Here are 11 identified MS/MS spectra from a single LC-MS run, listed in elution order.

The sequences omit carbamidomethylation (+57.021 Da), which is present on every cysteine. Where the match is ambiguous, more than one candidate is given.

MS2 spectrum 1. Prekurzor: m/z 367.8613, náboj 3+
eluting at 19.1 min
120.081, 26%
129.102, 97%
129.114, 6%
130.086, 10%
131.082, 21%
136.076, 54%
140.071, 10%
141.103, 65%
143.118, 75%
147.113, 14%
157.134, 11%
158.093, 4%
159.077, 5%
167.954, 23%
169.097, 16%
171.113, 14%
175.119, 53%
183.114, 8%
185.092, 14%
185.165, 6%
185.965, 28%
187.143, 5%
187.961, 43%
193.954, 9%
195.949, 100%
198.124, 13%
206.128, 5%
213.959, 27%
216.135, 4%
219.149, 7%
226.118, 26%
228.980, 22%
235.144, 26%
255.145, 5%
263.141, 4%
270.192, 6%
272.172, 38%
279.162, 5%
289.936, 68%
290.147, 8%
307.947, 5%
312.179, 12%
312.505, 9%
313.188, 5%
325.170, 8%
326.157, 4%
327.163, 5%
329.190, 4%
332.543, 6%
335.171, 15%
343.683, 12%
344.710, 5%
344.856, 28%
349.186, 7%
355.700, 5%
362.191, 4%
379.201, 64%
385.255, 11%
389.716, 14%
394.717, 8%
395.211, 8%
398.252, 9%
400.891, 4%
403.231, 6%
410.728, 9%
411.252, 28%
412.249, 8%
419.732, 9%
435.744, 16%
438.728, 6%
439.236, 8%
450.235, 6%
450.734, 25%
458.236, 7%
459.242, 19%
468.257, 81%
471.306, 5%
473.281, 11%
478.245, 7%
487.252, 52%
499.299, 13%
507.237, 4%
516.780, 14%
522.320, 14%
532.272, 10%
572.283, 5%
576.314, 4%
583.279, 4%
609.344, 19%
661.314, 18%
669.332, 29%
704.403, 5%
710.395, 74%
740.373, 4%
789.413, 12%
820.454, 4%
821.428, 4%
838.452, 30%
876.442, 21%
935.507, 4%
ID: GIVYPNHSSK
Reliability: 0.90
Share of listed intensity explained: 18%
Fragment ions: y_1 at 147.113, y_4 at 458.236, y_5 at 572.283, y_6 at 669.332, y_6^2 at 335.171, b_2 at 171.113, y_1-H2O at 129.102, y_1-NH3 at 130.086, y_2-H2O at 216.135, a_2 at 143.118, immonium Y at 136.076

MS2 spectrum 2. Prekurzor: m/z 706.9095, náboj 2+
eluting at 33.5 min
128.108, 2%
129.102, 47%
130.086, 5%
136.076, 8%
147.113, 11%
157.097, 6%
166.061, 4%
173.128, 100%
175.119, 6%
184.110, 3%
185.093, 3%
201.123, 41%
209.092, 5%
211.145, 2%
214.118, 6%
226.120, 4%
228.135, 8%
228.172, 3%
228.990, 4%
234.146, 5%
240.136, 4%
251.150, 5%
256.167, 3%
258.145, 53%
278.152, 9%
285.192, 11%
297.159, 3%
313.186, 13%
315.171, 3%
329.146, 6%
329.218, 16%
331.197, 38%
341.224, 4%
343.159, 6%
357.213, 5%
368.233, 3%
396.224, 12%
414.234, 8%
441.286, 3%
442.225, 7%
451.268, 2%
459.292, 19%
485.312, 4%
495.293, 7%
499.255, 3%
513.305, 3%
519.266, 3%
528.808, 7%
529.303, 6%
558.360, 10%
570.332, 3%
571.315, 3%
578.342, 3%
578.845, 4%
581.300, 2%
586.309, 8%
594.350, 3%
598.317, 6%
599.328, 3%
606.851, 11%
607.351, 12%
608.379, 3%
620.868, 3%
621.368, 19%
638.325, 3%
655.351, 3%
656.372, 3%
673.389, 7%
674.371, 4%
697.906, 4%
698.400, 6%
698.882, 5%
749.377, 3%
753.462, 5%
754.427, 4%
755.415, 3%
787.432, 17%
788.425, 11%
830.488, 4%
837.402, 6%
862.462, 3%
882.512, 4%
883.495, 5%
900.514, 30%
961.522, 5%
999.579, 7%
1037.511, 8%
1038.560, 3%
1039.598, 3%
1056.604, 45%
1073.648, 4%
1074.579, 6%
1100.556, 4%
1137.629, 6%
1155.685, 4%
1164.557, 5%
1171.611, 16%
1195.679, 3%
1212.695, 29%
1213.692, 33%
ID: TVGVGVINDVKPSK
Reliability: 0.99
Share of listed intensity explained: 71%
Fragment ions: y_1 at 147.113, y_2 at 234.146, y_3 at 331.197, y_4 at 459.292, y_5 at 558.360, y_6 at 673.389, y_7 at 787.432, y_8 at 900.514, y_9 at 999.579, y_10 at 1056.604, y_10^2 at 528.808, y_11^2 at 578.342, y_12 at 1212.695, y_12^2 at 606.851, b_2 at 201.123, b_3 at 258.145, b_4 at 357.213, b_5 at 414.234, b_6 at 513.305, y_1-H2O at 129.102, y_1-NH3 at 130.086, y_3-H2O at 313.186, y_4-H2O at 441.286, y_8-H2O at 882.512, y_8-NH3 at 883.495, b_3-H2O at 240.136, b_5-H2O at 396.224, b_6-H2O at 495.293, b_7-H2O at 608.379, a_2 at 173.128, a_4 at 329.218, precursor-H2O^2 at 697.906, precursor-NH3^2 at 698.400, int VG at 157.097, int PS at 185.093, int GVG at 214.118, int IN at 228.135, int VK at 228.172, int VGV at 256.167, int NDV at 329.146, int IND at 343.159, y_11^2 isotope at 578.845, y_12^2 isotope at 607.351, y_12 isotope at 1213.692

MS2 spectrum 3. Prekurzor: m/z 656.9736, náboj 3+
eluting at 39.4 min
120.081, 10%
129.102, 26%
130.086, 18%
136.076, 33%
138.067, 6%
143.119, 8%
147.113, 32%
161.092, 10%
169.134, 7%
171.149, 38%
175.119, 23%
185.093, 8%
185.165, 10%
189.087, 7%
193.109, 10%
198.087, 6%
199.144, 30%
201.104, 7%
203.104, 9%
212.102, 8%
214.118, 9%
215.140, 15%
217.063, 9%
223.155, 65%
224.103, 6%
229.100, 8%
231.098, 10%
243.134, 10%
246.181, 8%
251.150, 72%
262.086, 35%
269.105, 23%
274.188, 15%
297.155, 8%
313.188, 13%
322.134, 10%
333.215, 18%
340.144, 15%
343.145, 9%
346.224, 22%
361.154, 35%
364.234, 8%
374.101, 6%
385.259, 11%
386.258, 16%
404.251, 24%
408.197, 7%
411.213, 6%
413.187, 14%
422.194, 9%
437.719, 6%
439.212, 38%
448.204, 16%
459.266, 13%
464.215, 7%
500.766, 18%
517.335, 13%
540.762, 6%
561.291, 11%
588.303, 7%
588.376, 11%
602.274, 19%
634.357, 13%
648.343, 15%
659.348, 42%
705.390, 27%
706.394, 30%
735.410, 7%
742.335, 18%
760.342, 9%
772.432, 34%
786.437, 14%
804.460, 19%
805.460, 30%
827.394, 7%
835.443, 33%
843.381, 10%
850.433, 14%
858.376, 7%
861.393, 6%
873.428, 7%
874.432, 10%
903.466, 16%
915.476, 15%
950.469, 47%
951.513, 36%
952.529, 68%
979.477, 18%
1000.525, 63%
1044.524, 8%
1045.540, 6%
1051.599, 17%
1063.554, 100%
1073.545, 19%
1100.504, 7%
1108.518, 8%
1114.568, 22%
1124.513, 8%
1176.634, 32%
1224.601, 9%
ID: HMAVYGTTEEDM(ox)ALASVK
Reliability: 0.99
Share of listed intensity explained: 23%
Fragment ions: y_1 at 147.113, y_2 at 246.181, y_3 at 333.215, y_4 at 404.251, y_5 at 517.335, y_6 at 588.376, y_7 at 735.410, y_8 at 850.433, y_9 at 979.477, y_10 at 1108.518, b_2 at 269.105, b_3 at 340.144, b_4 at 439.212, b_5 at 602.274, b_7 at 760.342, b_8 at 861.393, y_1-H2O at 129.102, y_1-NH3 at 130.086, y_8-CH4SO at 786.437, y_9-CH4SO at 915.476, y_10-CH4SO at 1044.524, b_3-H2O at 322.134, b_7-H2O at 742.335, b_8-H2O at 843.381, b_8-H2O^2 at 422.194, immonium Y at 136.076
Likely also present: VVNPMLAEGQVR (2+), giving y_1 at 175.119, b_2 at 199.144, y_2 at 274.188, b_3 at 313.188, y_4 at 459.266, y_6 at 659.348, y_7 at 772.432, y_8 at 903.466, y_9 at 1000.525, y_10 at 1114.568

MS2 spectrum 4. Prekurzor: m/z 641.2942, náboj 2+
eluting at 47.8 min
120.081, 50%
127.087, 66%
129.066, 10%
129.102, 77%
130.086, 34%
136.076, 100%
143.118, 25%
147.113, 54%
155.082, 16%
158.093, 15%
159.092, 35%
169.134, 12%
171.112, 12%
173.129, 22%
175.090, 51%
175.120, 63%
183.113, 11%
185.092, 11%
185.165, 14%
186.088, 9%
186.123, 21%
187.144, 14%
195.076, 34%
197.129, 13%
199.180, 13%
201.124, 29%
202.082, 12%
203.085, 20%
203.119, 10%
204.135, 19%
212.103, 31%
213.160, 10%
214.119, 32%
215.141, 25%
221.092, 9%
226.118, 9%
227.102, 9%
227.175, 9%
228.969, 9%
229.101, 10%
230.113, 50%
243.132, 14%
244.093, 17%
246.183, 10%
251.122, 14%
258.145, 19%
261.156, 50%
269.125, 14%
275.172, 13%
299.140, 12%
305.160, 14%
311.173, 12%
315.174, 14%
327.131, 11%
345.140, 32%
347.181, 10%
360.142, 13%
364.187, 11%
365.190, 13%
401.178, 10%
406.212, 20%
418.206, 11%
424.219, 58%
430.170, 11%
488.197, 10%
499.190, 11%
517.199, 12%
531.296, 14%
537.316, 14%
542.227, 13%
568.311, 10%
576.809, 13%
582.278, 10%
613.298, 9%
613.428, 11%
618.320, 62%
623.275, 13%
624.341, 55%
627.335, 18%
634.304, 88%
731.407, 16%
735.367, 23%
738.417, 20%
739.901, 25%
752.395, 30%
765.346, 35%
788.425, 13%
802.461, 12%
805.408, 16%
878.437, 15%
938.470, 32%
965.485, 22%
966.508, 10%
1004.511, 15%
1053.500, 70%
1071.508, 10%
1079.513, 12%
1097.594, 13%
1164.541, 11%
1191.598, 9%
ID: AMNSLMPMMQK
Reliability: 0.99
Share of listed intensity explained: 19%
Fragment ions: y_1 at 147.113, y_2 at 275.172, y_3 at 406.212, y_5 at 634.304, y_6 at 765.346, y_7 at 878.437, y_9 at 1079.513, b_2 at 203.085, y_1-H2O at 129.102, y_1-NH3 at 130.086, y_2-NH3 at 258.145, a_2 at 175.090

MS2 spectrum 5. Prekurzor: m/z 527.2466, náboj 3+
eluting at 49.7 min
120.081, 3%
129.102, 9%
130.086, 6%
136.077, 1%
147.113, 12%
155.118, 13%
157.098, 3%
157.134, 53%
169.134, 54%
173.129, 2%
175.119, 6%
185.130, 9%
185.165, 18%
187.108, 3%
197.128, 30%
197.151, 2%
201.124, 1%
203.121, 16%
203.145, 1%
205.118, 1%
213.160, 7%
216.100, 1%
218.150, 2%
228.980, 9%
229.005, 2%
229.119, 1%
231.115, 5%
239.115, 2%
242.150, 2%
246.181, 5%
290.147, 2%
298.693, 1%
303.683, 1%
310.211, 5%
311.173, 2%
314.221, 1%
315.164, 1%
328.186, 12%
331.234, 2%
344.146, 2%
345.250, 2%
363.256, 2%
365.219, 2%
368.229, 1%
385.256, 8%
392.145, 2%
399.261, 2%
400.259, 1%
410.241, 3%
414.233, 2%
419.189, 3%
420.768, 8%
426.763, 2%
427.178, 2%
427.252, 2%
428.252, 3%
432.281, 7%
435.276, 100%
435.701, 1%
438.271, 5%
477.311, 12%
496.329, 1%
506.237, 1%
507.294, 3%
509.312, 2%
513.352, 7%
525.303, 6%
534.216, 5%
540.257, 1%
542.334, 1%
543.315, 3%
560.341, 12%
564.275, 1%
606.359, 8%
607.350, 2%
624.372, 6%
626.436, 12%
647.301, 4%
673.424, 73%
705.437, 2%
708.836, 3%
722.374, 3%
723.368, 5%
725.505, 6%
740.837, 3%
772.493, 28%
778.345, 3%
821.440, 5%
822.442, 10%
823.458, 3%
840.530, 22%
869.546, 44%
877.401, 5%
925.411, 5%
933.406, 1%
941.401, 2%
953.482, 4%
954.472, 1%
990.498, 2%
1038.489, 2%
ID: VGM(ox)THIFMIDEDR
Reliability: 0.90
Share of listed intensity explained: 7%
Fragment ions: y_1 at 175.119, y_2 at 290.147, y_3 at 419.189, y_4 at 534.216, y_5 at 647.301, y_6 at 778.345, y_7 at 925.411, y_8 at 1038.489, y_12^2 at 740.837, b_2 at 157.098, y_12-CH4SO^2 at 708.836, a_2 at 129.102, immonium F at 120.081
Likely also present: VMVDEFLAK (2+), giving y_1 at 147.113, y_2 at 218.150, b_2 at 231.115, y_3 at 331.234, y_5 at 607.350, y_6 at 722.374, y_7 at 821.440

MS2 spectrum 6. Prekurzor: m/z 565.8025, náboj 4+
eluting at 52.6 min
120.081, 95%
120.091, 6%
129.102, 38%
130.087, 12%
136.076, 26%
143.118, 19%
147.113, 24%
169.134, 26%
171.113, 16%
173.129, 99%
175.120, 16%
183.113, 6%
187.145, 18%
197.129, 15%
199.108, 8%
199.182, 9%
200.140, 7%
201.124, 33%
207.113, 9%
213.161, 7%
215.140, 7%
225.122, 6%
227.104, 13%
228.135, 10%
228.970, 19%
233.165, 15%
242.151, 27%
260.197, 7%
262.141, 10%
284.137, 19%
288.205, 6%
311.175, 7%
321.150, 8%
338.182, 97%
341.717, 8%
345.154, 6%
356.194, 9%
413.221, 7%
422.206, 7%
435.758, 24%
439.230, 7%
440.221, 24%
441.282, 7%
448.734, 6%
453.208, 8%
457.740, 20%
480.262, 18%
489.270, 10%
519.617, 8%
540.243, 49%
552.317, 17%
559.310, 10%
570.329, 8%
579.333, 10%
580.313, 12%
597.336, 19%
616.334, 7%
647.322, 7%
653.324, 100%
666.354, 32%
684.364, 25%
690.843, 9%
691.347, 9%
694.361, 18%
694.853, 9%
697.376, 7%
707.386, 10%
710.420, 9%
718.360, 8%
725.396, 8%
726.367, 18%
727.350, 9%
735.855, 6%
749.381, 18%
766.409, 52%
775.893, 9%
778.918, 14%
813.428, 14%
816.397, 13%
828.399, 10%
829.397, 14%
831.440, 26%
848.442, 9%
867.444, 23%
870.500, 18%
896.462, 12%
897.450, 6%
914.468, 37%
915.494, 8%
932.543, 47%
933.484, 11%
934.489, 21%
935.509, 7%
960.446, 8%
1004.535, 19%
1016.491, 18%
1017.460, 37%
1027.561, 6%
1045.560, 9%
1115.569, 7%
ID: IQIQNIVASANM(ox)HVHVNLDK
Reliability: 0.90
Share of listed intensity explained: 16%
Fragment ions: y_1 at 147.113, y_2 at 262.141, y_4 at 489.270, y_6 at 725.396, y_11^2 at 647.322, y_12^2 at 690.843, y_13^2 at 726.367, y_14^2 at 775.893, b_2 at 242.151, b_5 at 597.336, b_6 at 710.420, y_1-H2O at 129.102, y_1-NH3 at 130.087, y_5-H2O at 570.329, y_6-H2O at 707.386, y_13-CH4SO^2 at 694.361, b_2-NH3 at 225.122, b_5-H2O at 579.333, b_5-NH3 at 580.313, b_17-H2O^2 at 934.489, y_12^2 isotope at 691.347
Likely also present: PWPVVQPEVNIGVVGHVDHGK (4+), giving b_4 at 480.262, y_8 at 848.442, b_8 at 933.484, y_10 at 1004.535

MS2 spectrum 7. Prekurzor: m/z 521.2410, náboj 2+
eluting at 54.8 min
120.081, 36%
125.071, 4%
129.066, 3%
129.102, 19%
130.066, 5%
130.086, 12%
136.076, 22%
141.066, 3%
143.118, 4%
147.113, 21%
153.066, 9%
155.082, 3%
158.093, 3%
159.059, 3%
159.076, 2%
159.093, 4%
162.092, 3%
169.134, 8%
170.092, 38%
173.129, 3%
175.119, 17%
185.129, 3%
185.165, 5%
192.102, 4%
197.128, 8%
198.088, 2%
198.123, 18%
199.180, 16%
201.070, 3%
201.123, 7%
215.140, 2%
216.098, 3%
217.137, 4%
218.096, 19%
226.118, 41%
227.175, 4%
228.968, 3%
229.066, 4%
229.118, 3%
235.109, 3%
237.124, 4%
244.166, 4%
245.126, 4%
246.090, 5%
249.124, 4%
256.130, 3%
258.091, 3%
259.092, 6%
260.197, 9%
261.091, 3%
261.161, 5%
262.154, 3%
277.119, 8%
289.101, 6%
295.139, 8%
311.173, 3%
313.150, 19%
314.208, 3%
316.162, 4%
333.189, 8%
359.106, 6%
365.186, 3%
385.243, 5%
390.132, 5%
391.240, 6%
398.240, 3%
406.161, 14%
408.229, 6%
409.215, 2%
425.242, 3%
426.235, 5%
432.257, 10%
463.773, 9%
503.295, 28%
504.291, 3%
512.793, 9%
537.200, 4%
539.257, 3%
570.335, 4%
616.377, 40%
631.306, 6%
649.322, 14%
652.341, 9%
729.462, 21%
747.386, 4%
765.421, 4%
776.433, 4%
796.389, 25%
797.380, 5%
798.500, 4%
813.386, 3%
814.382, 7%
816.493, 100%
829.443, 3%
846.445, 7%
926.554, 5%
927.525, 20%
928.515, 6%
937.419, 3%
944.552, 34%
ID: NMFEEMLK
Reliability: 0.95
Share of listed intensity explained: 19%
Fragment ions: y_1 at 147.113, y_2 at 260.197, y_3 at 391.240, y_5 at 649.322, y_6 at 796.389, b_2 at 246.090, y_1-H2O at 129.102, y_1-NH3 at 130.086, y_5-H2O at 631.306, y_5-H2O^2 at 316.162, b_2-NH3 at 229.066, a_2 at 218.096, immonium F at 120.081

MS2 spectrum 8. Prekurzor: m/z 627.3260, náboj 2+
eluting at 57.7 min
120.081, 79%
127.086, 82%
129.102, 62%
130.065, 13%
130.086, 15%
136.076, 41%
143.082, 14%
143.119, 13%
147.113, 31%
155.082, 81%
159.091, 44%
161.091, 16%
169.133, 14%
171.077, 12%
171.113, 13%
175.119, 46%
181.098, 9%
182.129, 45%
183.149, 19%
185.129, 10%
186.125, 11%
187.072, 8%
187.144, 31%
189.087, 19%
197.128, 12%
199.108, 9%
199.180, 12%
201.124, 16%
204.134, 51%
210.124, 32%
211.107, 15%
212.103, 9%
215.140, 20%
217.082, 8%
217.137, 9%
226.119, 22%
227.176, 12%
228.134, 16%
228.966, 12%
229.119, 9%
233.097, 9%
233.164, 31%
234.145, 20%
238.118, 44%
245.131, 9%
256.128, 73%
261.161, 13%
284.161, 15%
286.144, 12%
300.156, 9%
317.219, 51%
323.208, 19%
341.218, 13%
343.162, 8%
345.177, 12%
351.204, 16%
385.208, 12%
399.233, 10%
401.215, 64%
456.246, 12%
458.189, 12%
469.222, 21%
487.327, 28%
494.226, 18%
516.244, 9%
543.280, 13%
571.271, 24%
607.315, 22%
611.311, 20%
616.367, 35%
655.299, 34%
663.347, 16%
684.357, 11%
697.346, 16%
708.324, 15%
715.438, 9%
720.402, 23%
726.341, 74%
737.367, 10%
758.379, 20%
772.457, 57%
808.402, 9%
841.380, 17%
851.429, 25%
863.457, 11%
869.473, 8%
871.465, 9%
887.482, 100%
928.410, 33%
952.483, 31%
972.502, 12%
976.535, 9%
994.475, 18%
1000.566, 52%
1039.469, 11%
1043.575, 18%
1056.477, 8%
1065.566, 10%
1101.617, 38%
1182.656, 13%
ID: STLTMIIMESK
Reliability: 0.90
Share of listed intensity explained: 15%
Fragment ions: y_1 at 147.113, y_2 at 234.145, y_4 at 494.226, y_5 at 607.315, y_6 at 720.402, y_7 at 851.429, y_8 at 952.483, y_9 at 1065.566, b_2 at 189.087, y_1-H2O at 129.102, y_1-NH3 at 130.086, y_3-H2O at 345.177, b_2-H2O at 171.077, b_3-H2O at 284.161, b_4-H2O at 385.208, b_5-H2O at 516.244, a_2 at 161.091
Likely also present: ERIPDDPQSWWYMR (3+), giving y_1 at 175.119, b_3 at 399.233, y_3 at 469.222, b_5 at 611.311, y_4 at 655.299, b_6 at 726.341, y_5 at 841.380, y_6 at 928.410, y_7 at 1056.477

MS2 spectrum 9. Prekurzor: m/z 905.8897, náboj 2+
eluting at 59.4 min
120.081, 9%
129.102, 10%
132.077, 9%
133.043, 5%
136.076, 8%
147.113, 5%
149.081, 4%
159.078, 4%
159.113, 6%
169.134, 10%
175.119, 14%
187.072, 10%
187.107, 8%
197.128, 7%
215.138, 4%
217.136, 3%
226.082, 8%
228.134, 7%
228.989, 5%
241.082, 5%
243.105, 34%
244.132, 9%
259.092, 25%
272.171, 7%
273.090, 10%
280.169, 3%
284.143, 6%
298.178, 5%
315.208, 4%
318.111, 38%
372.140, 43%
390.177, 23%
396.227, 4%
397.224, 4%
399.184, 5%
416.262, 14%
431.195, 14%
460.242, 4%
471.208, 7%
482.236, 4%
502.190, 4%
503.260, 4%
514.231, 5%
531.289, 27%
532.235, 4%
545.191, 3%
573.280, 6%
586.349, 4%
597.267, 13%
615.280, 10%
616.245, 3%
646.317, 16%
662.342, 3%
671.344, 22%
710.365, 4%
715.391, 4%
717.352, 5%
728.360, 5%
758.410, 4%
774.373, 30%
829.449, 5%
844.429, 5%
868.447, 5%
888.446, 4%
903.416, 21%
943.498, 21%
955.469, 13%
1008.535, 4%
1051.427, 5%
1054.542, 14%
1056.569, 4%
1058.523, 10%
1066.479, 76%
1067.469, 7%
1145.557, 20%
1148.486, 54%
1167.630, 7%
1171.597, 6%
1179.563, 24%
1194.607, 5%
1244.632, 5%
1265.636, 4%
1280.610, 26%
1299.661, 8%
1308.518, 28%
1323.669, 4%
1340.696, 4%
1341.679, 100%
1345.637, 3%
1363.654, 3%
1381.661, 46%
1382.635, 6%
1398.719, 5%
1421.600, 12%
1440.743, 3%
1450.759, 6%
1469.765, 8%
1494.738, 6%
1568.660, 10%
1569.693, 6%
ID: NQFLCPGSYMMSYGR
Reliability: 0.99
Share of listed intensity explained: 16%
Fragment ions: y_1 at 175.119, y_4 at 482.236, y_9 at 1051.427, y_10 at 1148.486, y_11 at 1308.518, y_12 at 1421.600, y_13 at 1568.660, b_3 at 390.177, b_4 at 503.260, b_9 at 1067.469, b_2-NH3 at 226.082, immonium F at 120.081, immonium C(cam) at 133.043, immonium Y at 136.076

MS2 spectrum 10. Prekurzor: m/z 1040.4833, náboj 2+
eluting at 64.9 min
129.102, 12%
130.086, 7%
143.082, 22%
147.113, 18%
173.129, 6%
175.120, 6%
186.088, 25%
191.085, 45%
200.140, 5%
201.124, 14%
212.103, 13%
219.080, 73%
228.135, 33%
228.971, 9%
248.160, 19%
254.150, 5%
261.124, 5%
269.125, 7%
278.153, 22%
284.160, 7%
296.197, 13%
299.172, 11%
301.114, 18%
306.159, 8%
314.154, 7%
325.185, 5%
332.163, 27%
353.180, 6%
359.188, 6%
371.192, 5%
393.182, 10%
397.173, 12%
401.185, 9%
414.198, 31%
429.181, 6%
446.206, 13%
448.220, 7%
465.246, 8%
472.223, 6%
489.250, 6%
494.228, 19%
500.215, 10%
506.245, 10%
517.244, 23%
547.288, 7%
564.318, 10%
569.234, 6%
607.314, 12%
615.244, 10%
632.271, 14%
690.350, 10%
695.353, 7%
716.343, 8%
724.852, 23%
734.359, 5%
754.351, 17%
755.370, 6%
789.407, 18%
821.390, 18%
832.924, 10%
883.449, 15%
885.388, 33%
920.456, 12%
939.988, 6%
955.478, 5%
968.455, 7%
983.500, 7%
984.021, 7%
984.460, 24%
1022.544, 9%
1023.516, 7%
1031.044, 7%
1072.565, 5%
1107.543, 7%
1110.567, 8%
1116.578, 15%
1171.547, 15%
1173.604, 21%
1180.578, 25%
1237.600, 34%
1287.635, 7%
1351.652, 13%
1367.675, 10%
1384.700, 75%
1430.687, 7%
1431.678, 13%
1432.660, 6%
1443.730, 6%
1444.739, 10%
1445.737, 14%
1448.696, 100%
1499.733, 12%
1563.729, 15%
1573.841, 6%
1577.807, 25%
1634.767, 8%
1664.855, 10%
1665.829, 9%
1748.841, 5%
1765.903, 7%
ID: SMLNADPNGPVVMM(ox)ITDMK
Reliability: 0.95
Share of listed intensity explained: 70%
Fragment ions: y_1 at 147.113, y_2 at 278.153, y_3 at 393.182, y_4 at 494.228, y_5 at 607.314, y_6 at 754.351, y_7 at 885.388, y_8 at 984.460, y_10 at 1180.578, y_11 at 1237.600, y_12 at 1351.652, y_13 at 1448.696, y_13^2 at 724.852, y_14 at 1563.729, y_15 at 1634.767, b_2 at 219.080, b_3 at 332.163, b_4 at 446.206, b_5 at 517.244, b_6 at 632.271, y_1-H2O at 129.102, y_1-NH3 at 130.086, y_2-NH3 at 261.124, y_6-CH4SO at 690.350, y_7-CH4SO at 821.390, y_8-CH4SO at 920.456, y_10-CH4SO at 1116.578, y_11-CH4SO at 1173.604, y_13-CH4SO at 1384.700, y_13-H2O at 1430.687, y_13-NH3 at 1431.678, y_13-NH3^2 at 716.343, y_14-CH4SO at 1499.733, b_3-H2O at 314.154, b_4-NH3 at 429.181, b_5-NH3 at 500.215, b_6-NH3 at 615.244, a_2 at 191.085, a_5 at 489.250, int NA at 186.088, int LN-CO at 200.140, int PN at 212.103, int LN at 228.135, int GPV at 254.150, int PNG at 269.125, int PVV at 296.197, int LNA at 299.172, int NAD at 301.114, int LNAD at 414.198, int PNGPV at 465.246, int PNGPVV at 564.318

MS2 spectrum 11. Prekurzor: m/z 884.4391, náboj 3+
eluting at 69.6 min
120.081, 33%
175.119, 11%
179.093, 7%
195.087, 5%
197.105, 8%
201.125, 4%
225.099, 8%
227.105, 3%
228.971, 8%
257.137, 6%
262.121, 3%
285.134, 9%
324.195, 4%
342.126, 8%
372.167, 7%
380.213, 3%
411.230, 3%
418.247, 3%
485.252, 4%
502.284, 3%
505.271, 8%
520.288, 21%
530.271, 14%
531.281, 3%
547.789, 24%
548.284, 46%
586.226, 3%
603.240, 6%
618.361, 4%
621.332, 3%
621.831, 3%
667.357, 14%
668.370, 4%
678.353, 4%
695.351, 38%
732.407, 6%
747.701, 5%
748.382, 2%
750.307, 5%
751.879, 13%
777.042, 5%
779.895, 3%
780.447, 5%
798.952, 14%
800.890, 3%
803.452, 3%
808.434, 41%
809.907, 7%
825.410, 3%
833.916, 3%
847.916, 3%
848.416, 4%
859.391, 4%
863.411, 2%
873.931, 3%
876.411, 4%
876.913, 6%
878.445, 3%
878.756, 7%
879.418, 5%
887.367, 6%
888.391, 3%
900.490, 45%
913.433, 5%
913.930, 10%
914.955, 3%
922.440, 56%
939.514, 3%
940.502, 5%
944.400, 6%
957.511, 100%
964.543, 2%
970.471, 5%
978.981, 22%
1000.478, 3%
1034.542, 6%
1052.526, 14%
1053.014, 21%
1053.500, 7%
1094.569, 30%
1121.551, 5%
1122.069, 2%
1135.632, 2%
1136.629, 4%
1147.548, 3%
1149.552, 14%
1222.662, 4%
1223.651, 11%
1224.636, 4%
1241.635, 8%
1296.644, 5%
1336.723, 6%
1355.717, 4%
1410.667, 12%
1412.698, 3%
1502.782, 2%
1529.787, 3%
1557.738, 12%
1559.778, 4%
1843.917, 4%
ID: (pyro)-QIVSHFLPEDFNFHGPANISSGVR
Reliability: 0.99
Share of listed intensity explained: 79%
Fragment ions: y_1 at 175.119, y_4 at 418.247, y_5 at 505.271, y_6 at 618.361, y_7 at 732.407, y_8 at 803.452, y_9 at 900.490, y_10 at 957.511, y_11 at 1094.569, y_11^2 at 547.789, y_12 at 1241.635, y_12^2 at 621.332, y_13^2 at 678.353, y_14^2 at 751.879, y_17^2 at 922.440, y_18^2 at 978.981, y_19^2 at 1052.526, b_3 at 324.195, b_4 at 411.230, b_5 at 548.284, b_6 at 695.351, b_7 at 808.434, b_9 at 1034.542, b_10 at 1149.552, b_11 at 1296.644, b_12 at 1410.667, b_13 at 1557.738, b_14^2 at 847.916, b_15^2 at 876.411, y_10-H2O at 939.514, y_10-NH3 at 940.502, y_12-H2O at 1223.651, y_12-NH3 at 1224.636, y_15-NH3^2 at 800.890, y_17-H2O^2 at 913.433, y_17-NH3^2 at 913.930, y_18-NH3^2 at 970.471, b_5-H2O at 530.271, a_5 at 520.288, a_6 at 667.357, precursor-H2O^3 at 878.445, precursor-NH3^3 at 878.756, int HG at 195.087, int SH-CO at 197.105, int IS at 201.125, int SH at 225.099, int PE at 227.105, int HF at 285.134, int SHF at 372.167, int SHFL at 485.252, int PEDFN at 603.240, int PEDFNF at 750.307, immonium F at 120.081, y_12^2 isotope at 621.831, b_14^2 isotope at 848.416, b_15^2 isotope at 876.913

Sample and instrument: The digestion used trypsin. Peptides were fragmented with HCD and the spectra were recorded on Orbitrap Exploris 480.